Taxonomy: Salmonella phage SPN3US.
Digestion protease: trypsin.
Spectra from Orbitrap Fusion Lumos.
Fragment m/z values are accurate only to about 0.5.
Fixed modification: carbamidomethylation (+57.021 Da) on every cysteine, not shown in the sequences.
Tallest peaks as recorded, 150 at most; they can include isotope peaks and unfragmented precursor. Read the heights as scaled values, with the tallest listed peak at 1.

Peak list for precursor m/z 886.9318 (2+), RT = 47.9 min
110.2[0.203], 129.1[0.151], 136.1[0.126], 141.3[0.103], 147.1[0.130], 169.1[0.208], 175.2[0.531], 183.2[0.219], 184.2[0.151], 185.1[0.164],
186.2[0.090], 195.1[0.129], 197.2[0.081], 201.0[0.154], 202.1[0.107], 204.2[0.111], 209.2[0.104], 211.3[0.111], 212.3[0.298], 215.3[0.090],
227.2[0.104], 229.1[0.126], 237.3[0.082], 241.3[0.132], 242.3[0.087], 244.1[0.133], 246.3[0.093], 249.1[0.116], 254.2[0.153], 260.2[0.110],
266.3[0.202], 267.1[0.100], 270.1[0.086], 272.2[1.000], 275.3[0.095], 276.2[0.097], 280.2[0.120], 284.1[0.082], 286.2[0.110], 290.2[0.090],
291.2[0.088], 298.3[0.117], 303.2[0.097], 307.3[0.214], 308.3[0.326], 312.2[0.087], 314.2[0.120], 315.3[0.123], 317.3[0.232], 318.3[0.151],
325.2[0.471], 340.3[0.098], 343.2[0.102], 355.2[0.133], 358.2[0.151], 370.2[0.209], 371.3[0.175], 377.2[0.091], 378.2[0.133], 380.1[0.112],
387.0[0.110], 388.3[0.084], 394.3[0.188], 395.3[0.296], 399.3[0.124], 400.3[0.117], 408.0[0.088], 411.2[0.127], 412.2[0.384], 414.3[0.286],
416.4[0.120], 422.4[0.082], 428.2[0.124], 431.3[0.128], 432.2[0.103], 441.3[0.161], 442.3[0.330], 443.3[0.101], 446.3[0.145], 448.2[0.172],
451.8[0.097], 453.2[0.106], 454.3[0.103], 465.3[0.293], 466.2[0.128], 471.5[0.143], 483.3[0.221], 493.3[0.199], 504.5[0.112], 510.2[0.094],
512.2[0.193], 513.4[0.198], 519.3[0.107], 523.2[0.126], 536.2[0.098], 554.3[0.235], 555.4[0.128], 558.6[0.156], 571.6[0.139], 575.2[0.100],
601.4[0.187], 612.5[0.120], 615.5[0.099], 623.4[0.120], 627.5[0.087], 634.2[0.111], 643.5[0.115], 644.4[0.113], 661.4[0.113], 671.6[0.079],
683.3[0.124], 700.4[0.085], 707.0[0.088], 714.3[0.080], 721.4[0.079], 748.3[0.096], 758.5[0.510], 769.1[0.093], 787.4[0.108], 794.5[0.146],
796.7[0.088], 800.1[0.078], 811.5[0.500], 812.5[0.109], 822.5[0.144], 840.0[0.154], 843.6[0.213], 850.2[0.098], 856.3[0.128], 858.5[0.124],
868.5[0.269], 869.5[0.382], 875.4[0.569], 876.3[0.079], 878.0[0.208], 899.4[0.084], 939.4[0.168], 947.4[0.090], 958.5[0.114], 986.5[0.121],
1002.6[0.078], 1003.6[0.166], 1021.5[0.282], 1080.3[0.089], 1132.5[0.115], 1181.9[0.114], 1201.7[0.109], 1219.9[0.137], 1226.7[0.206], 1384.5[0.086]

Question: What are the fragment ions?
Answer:
ion	m/z
y7+	875.4
y1+	175.2
b3+	325.2
b4+	412.2
b3-NH3+	308.3
b2+	212.3
b4-NH3+	395.3
b5-H2O+	465.3
b6+	554.3
b5+	483.3
b3-H2O+	307.3
prec-H2O++	878.0
b4-H2O+	394.3
y8+	1003.6
b2-NH3+	195.1
y3+	431.3
y7-NH3+	858.5
y8-NH3+	986.5
b7-H2O+	623.4
y9+	1132.5
y2-NH3+	286.2
y2+	303.2
y7+ isotope	876.3
b15++	800.1

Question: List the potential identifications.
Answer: NPLSAASEQPLSM(+15.99)QQR
Chance of being right: 99%
Runners-up: none close

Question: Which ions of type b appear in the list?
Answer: b2, b3, b4, b5, b6 and b15.

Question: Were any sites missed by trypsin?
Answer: No site was missed.

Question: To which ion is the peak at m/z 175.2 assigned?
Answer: Peak at m/z 175.2, assigned y1+: the last residue (R), charge 1+.